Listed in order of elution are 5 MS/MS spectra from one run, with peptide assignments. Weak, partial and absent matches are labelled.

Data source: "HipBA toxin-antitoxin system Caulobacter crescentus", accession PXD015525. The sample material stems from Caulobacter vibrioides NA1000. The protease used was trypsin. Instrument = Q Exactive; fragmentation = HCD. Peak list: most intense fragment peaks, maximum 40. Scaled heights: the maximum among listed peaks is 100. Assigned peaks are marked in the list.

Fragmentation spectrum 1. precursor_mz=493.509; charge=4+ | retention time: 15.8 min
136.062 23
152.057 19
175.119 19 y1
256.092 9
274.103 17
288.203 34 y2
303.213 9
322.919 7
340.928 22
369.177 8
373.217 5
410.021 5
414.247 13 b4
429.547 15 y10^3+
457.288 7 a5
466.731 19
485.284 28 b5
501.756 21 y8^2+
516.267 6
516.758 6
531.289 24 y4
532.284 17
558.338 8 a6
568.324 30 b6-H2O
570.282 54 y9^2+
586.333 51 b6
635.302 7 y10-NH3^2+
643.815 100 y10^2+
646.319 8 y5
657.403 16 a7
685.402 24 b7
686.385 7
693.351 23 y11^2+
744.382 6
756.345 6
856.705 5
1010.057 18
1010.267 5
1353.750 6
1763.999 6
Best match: VRASATVFHREADNEIR
Posterior probability: 99%
Protein: Vitamin B12 receptor (CCNA_01826, A0A0H3C7I0)
Protein's organism: Caulobacter vibrioides
Observed mass: 1970.007 Da

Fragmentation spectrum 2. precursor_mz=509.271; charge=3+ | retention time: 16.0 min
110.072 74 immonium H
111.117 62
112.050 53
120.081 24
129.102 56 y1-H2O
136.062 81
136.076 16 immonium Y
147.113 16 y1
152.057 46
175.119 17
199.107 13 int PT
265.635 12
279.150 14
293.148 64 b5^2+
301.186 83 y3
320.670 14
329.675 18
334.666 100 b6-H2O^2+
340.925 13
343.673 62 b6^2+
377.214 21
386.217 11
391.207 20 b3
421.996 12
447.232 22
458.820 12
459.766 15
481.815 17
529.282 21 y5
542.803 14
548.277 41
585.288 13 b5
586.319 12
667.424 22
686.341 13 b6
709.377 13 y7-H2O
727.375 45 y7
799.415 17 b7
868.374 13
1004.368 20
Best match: RAYGHTIPTPMPGK
Posterior probability: 90%
Protein: Succinic semialdehyde dehydrogenase (CCNA_03242, A0A0H3CEE2)
Protein's organism: Caulobacter vibrioides
Observed mass: 1524.791 Da

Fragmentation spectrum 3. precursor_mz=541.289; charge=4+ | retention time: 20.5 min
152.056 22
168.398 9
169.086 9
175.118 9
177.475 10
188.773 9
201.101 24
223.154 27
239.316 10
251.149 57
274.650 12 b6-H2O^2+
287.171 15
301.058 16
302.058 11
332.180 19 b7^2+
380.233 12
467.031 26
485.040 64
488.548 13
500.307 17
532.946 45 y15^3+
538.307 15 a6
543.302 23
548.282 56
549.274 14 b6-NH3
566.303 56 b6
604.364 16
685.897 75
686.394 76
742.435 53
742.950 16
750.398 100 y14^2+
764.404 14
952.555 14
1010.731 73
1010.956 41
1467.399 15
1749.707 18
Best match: AGRPPSPPESGPRFPAVDLSK
Posterior probability: 45%
Observed mass: 2161.127 Da

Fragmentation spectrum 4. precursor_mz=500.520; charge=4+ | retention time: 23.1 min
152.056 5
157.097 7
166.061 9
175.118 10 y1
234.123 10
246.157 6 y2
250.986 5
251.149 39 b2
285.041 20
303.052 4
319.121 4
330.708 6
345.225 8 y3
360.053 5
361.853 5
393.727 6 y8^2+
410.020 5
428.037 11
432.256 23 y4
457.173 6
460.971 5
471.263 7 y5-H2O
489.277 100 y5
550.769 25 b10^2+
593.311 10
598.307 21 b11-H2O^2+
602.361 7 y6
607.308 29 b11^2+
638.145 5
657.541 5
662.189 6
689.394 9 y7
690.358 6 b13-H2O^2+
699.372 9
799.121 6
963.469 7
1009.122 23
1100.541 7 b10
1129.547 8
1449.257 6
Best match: IHTMGFRGEALPSIGSVAR
Posterior probability: 99%
Protein: DNA mismatch repair protein MutL (mutL, B8H173)
Protein's organism: Caulobacter vibrioides
Observed mass: 1998.051 Da

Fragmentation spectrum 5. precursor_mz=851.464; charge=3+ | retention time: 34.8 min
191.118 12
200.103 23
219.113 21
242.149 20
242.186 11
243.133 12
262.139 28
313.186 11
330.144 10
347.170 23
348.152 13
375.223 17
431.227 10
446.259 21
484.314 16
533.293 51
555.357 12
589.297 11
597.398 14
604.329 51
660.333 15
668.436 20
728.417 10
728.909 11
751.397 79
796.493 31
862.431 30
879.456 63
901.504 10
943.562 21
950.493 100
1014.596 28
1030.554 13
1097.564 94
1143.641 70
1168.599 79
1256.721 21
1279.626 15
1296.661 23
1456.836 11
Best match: no confident match
Observed mass: 2551.370 Da